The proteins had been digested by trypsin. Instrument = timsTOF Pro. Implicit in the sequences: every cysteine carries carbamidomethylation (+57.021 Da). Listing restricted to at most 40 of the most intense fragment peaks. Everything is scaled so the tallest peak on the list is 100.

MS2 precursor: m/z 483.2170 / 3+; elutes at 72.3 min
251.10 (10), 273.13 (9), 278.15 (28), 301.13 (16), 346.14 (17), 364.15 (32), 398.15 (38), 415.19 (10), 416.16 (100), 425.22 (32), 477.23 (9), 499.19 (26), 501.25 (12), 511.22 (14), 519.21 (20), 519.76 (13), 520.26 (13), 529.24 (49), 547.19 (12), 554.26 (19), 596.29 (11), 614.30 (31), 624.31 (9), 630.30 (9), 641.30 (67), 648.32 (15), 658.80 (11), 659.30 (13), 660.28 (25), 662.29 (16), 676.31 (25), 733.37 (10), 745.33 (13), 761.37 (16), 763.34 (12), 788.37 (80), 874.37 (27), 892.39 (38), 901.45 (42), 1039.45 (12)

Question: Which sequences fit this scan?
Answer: MDYHLFSEFMK
Estimated probability: 99%

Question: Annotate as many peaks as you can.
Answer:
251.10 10 n/a
273.13 9 n/a
278.15 28 y2
301.13 16 n/a
346.14 17 internal-FSE-18
364.15 32 internal-FSE
398.15 38 n/a
415.19 10 n/a
416.16 100 internal-DYH
425.22 32 y3
477.23 9 internal-LFSE
499.19 26 n/a
501.25 12 n/a
511.22 14 internal-FSEF
519.21 20 a4
519.76 13 y8^2
520.26 13 y8^2 iso1
529.24 49 internal-DYHL
547.19 12 b4
554.26 19 y4
596.29 11 n/a
614.30 31 n/a
624.31 9 n/a
630.30 9 n/a
641.30 67 y5
648.32 15 n/a
658.80 11 y10^2
659.30 13 y10^2 iso1
660.28 25 b5
662.29 16 n/a
676.31 25 n/a
733.37 10 n/a
745.33 13 n/a
761.37 16 n/a
763.34 12 n/a
788.37 80 y6
874.37 27 n/a
892.39 38 n/a
901.45 42 y7
1039.45 12 n/a

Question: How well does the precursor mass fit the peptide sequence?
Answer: Expected m/z 483.2177; deviation -1.4 ppm.

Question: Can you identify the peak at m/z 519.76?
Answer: The m/z 519.76 peak is y8^2, meaning the last 8 residues (HLFSEFMK), charge 2+.